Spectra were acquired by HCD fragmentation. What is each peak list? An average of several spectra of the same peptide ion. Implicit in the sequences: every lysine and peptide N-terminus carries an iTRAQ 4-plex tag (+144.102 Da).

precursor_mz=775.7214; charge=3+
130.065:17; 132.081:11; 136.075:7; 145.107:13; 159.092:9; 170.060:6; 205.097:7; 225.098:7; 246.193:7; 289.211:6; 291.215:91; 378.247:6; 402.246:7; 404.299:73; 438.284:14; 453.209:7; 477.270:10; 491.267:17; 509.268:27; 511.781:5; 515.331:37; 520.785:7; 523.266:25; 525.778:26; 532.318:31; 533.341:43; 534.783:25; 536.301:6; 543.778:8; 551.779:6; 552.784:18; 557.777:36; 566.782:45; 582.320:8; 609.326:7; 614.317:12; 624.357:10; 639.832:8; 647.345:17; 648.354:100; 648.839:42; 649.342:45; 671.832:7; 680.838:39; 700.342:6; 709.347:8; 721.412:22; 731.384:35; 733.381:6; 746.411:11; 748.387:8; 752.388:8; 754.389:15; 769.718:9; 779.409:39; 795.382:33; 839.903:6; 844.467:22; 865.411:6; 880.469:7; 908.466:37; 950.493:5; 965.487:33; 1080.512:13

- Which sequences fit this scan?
  LFQDM(ox)LHSIDWMDEIK, 99%

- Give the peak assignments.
  y1 at 291.215; y2 at 404.299; b8++ at 566.782; b10++ at 680.838; y5 at 779.409; y3-H2O at 515.331; b6 at 908.466; b8-H2O++ at 557.777; b5-CH4SO at 731.384; b5 at 795.382; y6 at 965.487; b7++ at 523.266; b6-CH4SO at 844.467; parent-CH4SO+++ at 754.389; whole tag at 145.107; y7 at 1080.512; b9-H2O++ at 614.317; immonium W at 159.092; parent-H2O+++ at 769.718; y10++ at 709.347; int(HS) at 225.098; b10-H2O++ at 671.832; int(HSID) at 453.209; a6 at 880.469; y10-H2O++ at 700.342

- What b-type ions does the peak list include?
  b5, b6, b7, b8 and b10.

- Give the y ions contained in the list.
  y1, y2, y5, y6, y7 and y10.